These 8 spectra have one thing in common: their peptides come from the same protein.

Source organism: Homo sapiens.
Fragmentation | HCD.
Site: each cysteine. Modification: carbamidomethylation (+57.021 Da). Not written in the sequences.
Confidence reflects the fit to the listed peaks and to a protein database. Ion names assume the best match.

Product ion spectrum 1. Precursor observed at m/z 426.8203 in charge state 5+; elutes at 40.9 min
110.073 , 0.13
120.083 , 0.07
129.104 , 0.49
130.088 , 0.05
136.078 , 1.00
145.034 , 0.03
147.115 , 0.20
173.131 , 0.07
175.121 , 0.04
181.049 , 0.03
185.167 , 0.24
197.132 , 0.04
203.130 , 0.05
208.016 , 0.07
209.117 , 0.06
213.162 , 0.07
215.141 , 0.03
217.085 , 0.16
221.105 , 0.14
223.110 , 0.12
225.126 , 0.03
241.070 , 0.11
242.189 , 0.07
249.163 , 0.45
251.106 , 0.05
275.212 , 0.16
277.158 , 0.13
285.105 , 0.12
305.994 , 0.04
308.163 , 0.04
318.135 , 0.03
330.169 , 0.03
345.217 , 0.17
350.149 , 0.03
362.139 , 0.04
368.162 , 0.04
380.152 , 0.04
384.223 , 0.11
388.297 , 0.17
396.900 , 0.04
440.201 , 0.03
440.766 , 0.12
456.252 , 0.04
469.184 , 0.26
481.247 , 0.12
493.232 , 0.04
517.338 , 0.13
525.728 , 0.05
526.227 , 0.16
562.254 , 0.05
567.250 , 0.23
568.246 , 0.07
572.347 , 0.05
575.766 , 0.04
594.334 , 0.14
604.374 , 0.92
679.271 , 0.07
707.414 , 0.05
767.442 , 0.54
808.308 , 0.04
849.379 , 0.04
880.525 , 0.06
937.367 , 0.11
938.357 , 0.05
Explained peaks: imm(H) at 110.07; y1-H2O at 129.10; y1-NH3 at 130.09; imm(Y) at 136.08; y1 at 147.12; VL-CO internal at 185.17; LT-H2O internal at 197.13; VL internal at 213.16; LT internal at 215.14; SE internal at 217.09; b2-CH4SO at 221.11; YS-CO internal at 223.11; LK internal at 242.19; LY-CO internal at 249.16; YS internal at 251.11; y2 at 275.21; LY internal at 277.16; b2 at 285.11; SEL internal at 330.17; YSE-H2O internal at 362.14; YSE internal at 380.15; y6^2 at 384.22; y3 at 388.30; y7^2 at 440.77; b7^2 at 469.18; LYSE internal at 493.23; y4 at 517.34; b8^2 at 525.73; b9-H2O^2 at 567.25; y5 at 604.37; b5 at 679.27; y6 at 767.44; b6 at 808.31; y7 at 880.53; b7 at 937.37
Match: M[Oxidation]HQEHEELTVLYSELKK (0.99)

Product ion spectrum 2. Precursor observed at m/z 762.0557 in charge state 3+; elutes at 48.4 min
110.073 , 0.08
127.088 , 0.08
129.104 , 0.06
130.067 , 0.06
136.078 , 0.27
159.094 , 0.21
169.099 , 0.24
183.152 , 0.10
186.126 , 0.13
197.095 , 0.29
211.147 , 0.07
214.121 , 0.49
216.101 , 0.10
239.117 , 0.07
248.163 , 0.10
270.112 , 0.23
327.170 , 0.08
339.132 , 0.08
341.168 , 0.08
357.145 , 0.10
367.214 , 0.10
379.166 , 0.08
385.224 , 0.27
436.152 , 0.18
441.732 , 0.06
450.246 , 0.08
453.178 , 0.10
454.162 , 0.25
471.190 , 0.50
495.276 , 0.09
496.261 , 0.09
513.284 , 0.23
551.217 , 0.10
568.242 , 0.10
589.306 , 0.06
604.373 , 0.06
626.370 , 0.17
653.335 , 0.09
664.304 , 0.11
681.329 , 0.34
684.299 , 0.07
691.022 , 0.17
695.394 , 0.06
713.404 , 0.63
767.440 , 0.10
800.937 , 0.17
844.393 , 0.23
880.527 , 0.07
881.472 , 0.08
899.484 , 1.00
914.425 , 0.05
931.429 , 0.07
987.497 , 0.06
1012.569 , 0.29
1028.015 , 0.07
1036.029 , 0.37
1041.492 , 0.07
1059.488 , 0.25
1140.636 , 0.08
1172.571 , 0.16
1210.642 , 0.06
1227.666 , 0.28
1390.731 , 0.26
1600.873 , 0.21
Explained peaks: imm(H) at 110.07; y1-H2O at 129.10; imm(Y) at 136.08; imm(W) at 159.09; PI-CO internal at 183.15; a2 at 186.13; b2-NH3 at 197.10; PI internal at 211.15; b2 at 214.12; SQ internal at 216.10; HT internal at 239.12; y2 at 248.16; PGD internal at 270.11; PGDS internal at 357.15; y3-H2O at 367.21; YSQ internal at 379.17; y3 at 385.22; y7-NH3^2 at 441.73; y7^2 at 450.25; PGDSN internal at 471.19; y4-H2O at 495.28; y4-NH3 at 496.26; y4 at 513.28; PGDSNP internal at 568.24; PIYSQ internal at 589.31; y5 at 626.37; b7 at 684.30; y18^3 at 691.02; y6-H2O at 695.39; y6 at 713.40; y13^2 at 800.94; y7-H2O at 881.47; y7 at 899.48; y17^2 at 987.50; y8 at 1012.57; y18^2 at 1036.03; y9 at 1140.64; y10-NH3 at 1210.64; y10 at 1227.67; y11 at 1390.73; y13 at 1600.87
Match: VNPGDSNPIYSQIWSIQHTK (0.99)

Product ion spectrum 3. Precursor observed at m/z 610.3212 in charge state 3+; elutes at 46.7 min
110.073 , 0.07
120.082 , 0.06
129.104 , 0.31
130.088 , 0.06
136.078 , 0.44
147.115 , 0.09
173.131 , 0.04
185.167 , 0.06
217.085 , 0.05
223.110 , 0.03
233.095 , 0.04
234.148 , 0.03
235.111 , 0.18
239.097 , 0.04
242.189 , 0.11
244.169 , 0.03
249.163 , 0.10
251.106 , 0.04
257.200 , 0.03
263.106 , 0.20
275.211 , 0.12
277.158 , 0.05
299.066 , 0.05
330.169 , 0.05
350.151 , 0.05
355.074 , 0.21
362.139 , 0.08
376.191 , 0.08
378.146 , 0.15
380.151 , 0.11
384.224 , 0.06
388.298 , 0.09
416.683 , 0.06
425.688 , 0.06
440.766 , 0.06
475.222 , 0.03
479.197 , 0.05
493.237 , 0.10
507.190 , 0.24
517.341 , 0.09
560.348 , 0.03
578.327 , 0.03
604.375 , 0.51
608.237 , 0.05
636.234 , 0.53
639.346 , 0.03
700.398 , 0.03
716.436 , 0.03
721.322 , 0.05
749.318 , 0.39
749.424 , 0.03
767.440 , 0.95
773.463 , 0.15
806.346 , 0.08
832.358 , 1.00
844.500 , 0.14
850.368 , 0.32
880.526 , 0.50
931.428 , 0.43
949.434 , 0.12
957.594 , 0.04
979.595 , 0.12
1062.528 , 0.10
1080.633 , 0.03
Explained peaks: imm(H) at 110.07; y1-H2O at 129.10; y1-NH3 at 130.09; imm(Y) at 136.08; y1 at 147.12; SE internal at 217.09; YS-CO internal at 223.11; YS-H2O internal at 233.10; LK internal at 242.19; LY-CO internal at 249.16; YS internal at 251.11; y2-H2O at 257.20; y2 at 275.21; LY internal at 277.16; SEL internal at 330.17; a3 at 350.15; YSE-H2O internal at 362.14; b3 at 378.15; YSE internal at 380.15; y6^2 at 384.22; y3 at 388.30; b7-H2O^2 at 416.68; b7^2 at 425.69; y7^2 at 440.77; b8^2 at 475.22; a4 at 479.20; LYSE internal at 493.24; b4 at 507.19; y4 at 517.34; y5 at 604.38; a5 at 608.24; b5 at 636.23; a6 at 721.32; b6 at 749.32; y6-H2O at 749.42; y6 at 767.44; b7-H2O at 832.36; b7 at 850.37; y7 at 880.53; b8-H2O at 931.43; b8 at 949.43; y8 at 979.60; b9 at 1062.53
Match: [Gln->pyro-Glu]-QEHEELTVLYSELKK (0.99)

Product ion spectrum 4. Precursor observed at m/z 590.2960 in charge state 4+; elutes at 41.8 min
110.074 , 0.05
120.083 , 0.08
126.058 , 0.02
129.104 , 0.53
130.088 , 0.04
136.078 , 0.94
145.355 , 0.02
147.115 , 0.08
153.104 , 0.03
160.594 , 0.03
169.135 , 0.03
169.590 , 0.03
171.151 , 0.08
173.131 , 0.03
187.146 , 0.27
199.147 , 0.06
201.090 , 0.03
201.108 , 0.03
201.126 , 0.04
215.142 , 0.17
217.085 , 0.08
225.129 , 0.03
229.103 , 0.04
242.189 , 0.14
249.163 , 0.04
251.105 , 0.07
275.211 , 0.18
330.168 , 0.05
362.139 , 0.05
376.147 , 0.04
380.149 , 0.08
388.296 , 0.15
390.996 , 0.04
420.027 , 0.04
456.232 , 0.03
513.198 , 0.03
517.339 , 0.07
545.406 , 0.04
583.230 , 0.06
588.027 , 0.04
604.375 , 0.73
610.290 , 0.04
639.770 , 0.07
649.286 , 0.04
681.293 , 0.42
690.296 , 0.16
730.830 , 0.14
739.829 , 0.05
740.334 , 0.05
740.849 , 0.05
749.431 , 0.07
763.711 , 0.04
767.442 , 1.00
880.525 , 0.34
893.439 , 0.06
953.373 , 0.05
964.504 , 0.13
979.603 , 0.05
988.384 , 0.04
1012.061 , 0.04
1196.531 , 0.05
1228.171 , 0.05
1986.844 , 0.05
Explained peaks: imm(H) at 110.07; y1-H2O at 129.10; y1-NH3 at 130.09; imm(Y) at 136.08; y1 at 147.12; TV-CO internal at 173.13; LT-CO internal at 187.15; a2 at 201.11; TV internal at 201.13; LT internal at 215.14; SE internal at 217.09; b2 at 229.10; LK internal at 242.19; YS internal at 251.11; y2 at 275.21; SEL internal at 330.17; YSE-H2O internal at 362.14; YSE internal at 380.15; y3 at 388.30; b4 at 513.20; y4 at 517.34; b9^2 at 583.23; y5 at 604.38; b10^2 at 639.77; b11-H2O^2 at 681.29; b11^2 at 690.30; b12-H2O^2 at 730.83; b12^2 at 739.83; b12^2 iso1 at 740.33; y6-H2O at 749.43; y6 at 767.44; y7 at 880.53; y8 at 979.60
Match: PMM[Oxidation]HQEHEELTVLYSELKK (0.95)

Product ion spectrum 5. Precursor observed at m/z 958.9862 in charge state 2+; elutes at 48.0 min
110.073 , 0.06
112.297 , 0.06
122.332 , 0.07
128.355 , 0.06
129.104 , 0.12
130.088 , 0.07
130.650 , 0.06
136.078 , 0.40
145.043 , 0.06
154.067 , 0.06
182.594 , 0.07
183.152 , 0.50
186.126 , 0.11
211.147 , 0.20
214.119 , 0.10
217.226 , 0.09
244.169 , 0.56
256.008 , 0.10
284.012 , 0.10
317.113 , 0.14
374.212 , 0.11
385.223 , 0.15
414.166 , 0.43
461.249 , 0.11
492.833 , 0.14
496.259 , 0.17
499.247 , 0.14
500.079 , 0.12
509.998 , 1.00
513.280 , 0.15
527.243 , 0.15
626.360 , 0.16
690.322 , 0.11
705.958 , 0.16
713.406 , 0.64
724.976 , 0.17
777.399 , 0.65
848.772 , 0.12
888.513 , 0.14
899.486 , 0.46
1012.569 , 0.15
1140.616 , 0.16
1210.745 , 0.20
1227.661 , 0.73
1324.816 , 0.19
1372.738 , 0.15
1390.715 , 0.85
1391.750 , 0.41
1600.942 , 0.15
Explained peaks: imm(H) at 110.07; y1-H2O at 129.10; y1-NH3 at 130.09; imm(Y) at 136.08; PI-CO internal at 183.15; PI internal at 211.15; b3 at 317.11; PIY internal at 374.21; y3 at 385.22; b4 at 414.17; y4-NH3 at 496.26; y4 at 513.28; b5 at 527.24; y5 at 626.36; b6 at 690.32; y6 at 713.41; y7 at 899.49; y8 at 1012.57; y9 at 1140.62; y10 at 1227.66; y11-H2O at 1372.74; y11 at 1390.72
Match: DSNPIYSQIWSIQHTK (0.99)

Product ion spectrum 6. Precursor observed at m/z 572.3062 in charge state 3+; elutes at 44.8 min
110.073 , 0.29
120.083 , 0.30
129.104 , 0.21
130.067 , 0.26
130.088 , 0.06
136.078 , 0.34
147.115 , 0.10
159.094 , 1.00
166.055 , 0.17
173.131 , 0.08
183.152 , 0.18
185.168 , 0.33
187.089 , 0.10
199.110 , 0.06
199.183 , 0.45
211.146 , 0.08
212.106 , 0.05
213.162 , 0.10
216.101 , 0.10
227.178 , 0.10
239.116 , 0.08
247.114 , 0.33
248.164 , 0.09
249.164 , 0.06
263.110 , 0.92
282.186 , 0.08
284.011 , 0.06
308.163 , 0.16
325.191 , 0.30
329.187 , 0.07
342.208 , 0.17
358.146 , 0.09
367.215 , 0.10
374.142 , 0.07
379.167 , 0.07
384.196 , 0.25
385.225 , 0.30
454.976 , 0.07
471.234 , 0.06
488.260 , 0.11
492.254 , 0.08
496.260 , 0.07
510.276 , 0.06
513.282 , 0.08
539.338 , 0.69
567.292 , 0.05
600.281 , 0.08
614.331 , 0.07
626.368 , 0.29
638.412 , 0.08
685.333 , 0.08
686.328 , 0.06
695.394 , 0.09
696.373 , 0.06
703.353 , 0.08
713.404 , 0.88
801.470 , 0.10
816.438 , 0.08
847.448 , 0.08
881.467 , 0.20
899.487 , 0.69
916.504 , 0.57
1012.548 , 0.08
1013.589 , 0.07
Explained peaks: imm(H) at 110.07; y1-H2O at 129.10; y1-NH3 at 130.09; imm(Y) at 136.08; y1 at 147.12; imm(W) at 159.09; PI-CO internal at 183.15; PI internal at 211.15; b2 at 212.11; SQ internal at 216.10; HT internal at 239.12; y2 at 248.16; b3-NH3 at 308.16; b3 at 325.19; SQI internal at 329.19; y3-H2O at 367.22; YSQ internal at 379.17; y3 at 385.23; b4-NH3 at 471.23; b4 at 488.26; IYSQ internal at 492.25; y4-NH3 at 496.26; y4 at 513.28; y10^2 at 614.33; y5 at 626.37; b6-H2O at 685.33; b6-NH3 at 686.33; y6-H2O at 695.39; y6-NH3 at 696.37; b6 at 703.35; y6 at 713.40; b7 at 816.44; y7-H2O at 881.47; y7 at 899.49
Match: NPIYSQIWSIQHTK (0.99)

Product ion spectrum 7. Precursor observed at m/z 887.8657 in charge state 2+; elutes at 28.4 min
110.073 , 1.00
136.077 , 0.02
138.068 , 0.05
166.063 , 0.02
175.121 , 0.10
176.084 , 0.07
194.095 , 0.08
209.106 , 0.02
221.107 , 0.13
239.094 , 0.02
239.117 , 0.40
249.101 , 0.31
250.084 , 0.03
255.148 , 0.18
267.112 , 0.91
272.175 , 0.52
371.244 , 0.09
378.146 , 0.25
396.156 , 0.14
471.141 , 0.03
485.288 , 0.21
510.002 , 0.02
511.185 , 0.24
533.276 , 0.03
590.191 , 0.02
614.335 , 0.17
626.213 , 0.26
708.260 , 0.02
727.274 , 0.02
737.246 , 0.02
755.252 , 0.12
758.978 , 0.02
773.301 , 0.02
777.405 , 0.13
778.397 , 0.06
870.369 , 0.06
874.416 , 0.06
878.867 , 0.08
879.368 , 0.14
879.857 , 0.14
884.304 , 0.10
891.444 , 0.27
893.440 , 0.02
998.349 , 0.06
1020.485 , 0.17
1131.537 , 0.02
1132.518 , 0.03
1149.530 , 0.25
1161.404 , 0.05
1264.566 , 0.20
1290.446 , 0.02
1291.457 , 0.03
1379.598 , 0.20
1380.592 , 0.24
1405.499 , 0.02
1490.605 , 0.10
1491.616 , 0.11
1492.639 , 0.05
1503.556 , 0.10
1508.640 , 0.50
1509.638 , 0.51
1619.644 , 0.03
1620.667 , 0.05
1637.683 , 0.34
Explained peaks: imm(H) at 110.07; imm(Y) at 136.08; y1 at 175.12; a2 at 239.12; b2-H2O at 249.10; y2-NH3 at 255.15; b2 at 267.11; y2 at 272.18; y3 at 371.24; b3-H2O at 378.15; b3 at 396.16; y4 at 485.29; b4 at 511.19; y5 at 614.34; b5 at 626.21; b6-H2O at 737.25; b6 at 755.25; y6 at 777.41; y7-NH3 at 874.42; parent-H2O^2 at 878.87; parent-NH3^2 at 879.37; b7 at 884.30; y7 at 891.44; b8 at 998.35; y8 at 1020.49; y9-H2O at 1131.54; y9-NH3 at 1132.52; y9 at 1149.53; b9 at 1161.40; y10 at 1264.57; b10 at 1290.45; b10 iso1 at 1291.46; y11 at 1379.60; y11 iso1 at 1380.59; y12-H2O at 1490.61; y12-NH3 at 1491.62; b12 at 1503.56; y12 at 1508.64; y12 iso1 at 1509.64; y13-H2O at 1619.64; y13-NH3 at 1620.67; y13 at 1637.68
Match: HEEDDEENYENVPR (0.99)

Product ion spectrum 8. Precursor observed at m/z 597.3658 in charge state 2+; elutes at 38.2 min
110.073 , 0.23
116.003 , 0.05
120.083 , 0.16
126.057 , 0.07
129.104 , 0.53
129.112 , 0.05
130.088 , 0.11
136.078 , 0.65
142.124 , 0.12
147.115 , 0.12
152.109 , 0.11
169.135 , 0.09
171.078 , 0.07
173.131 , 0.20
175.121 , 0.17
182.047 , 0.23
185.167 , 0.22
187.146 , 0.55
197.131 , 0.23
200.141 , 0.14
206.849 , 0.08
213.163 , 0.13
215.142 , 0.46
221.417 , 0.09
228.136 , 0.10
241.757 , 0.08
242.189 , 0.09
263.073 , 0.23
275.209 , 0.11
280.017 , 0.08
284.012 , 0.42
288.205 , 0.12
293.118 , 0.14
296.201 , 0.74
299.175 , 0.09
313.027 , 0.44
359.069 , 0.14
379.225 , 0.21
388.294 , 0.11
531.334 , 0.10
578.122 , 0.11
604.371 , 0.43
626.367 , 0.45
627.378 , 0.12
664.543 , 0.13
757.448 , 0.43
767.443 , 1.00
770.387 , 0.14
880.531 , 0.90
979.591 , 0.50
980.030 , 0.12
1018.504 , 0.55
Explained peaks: y1-H2O at 129.10; y1-NH3 at 130.09; imm(Y) at 136.08; y1 at 147.12; VL-CO internal at 185.17; a2 at 187.15; b2-H2O at 197.13; VL internal at 213.16; b2 at 215.14; LK internal at 242.19; y2 at 275.21; b3-H2O at 296.20; y3 at 388.29; y5 at 604.37; y6 at 767.44; y7 at 880.53; y8 at 979.59
Match: LTVLYSELKK (0.99)

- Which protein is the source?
  Fc receptor-like protein 3 (FCRL3, Q96P31).

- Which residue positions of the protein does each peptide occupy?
  VNPGDSNPIYSQIWSIQHTK (653-672), DSNPIYSQIWSIQHTK (657-672), NPIYSQIWSIQHTK (659-672), PMMHQEHEELTVLYSELKK (679-697), MHQEHEELTVLYSELKK (681-697), QEHEELTVLYSELKK (683-697), LTVLYSELKK (688-697), HEEDDEENYENVPR (714-727).

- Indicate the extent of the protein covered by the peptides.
  Residue count: 53 covered of 734 total (7%).